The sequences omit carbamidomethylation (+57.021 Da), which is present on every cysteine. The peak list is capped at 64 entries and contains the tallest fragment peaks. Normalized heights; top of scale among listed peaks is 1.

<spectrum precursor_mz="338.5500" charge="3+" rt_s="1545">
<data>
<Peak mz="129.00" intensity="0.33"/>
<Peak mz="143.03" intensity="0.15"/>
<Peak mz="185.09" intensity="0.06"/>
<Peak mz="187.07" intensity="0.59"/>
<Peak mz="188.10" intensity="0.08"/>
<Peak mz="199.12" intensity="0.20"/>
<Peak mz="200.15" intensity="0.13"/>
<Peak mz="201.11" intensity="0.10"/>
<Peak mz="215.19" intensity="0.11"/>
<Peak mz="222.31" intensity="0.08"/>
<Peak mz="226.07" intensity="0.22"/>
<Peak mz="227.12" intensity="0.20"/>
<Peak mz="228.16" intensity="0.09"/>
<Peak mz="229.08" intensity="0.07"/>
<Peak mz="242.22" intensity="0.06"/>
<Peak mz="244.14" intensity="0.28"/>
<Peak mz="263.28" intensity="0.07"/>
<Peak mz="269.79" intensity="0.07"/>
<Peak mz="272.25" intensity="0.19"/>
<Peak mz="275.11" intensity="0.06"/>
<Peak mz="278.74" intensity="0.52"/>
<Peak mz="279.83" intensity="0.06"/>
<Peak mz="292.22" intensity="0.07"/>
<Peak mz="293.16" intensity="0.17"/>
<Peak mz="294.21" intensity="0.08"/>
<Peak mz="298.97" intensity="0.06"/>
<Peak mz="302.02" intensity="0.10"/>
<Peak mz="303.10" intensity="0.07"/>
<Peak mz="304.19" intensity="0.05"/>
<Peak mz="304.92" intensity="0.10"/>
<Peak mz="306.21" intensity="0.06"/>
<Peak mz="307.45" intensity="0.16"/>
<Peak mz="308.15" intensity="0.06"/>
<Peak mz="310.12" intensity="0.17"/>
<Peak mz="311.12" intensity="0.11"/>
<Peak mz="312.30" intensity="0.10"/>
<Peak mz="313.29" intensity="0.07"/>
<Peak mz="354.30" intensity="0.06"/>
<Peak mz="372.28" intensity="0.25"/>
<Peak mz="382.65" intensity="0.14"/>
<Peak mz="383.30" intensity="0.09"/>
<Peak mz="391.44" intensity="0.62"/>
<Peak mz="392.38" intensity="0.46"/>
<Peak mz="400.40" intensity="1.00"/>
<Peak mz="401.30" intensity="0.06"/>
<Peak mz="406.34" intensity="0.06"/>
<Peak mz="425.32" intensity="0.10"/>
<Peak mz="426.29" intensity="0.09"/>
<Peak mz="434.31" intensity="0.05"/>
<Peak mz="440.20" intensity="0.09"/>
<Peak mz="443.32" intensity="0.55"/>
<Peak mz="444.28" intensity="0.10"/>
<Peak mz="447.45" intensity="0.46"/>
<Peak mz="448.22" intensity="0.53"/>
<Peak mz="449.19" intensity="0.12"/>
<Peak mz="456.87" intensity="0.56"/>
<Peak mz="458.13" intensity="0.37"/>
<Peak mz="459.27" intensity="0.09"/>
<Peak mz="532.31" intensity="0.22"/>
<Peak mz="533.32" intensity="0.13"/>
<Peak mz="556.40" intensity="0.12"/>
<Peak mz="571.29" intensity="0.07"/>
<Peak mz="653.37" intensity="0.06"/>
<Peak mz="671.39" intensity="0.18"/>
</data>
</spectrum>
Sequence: TLKDLAKPK
Confidence: 0.99
Error: +0.1 ppm | Intensity explained: 46% | From protein: Gim5A protein (TCDM_00118, V5BTC6) | Position in protein: 72-80 | Taxon: Trypanosoma cruzi | Residues whose order the peaks leave open: none
Peak assignments: 129.00: y1-H2O, 187.07: a2, 215.19: b2, 222.31: y4++, 244.14: y2, 278.74: y5++, 354.30: y3-H2O, 372.28: y3, 400.40: y7++, 434.31: b8++, 440.20: b4-H2O, 443.32: y4, 444.28: y4 iso1, 456.87: y8++, 458.13: b4, 459.27: b4 iso1, 556.40: y5, 571.29: b5, 653.37: y6-H2O, 671.39: y6

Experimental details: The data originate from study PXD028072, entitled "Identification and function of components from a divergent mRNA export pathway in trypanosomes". The sample originates from Trypanosoma cruzi Dm28c. The study looks for protein interactors of the mRNA export factors TcSub2 and TceIF4AIII in Trypanosoma cruzi, to find new parts of the trypanosome mRNA maturation and export machinery. Each bait purification is paired with a wild-type control purification. Sample conditions: strain: Dm28c; genotype: wild type. Protein digestion was performed with trypsin. Instrument: LTQ Orbitrap XL ETD. Fragment tolerance: 0.5 m/z.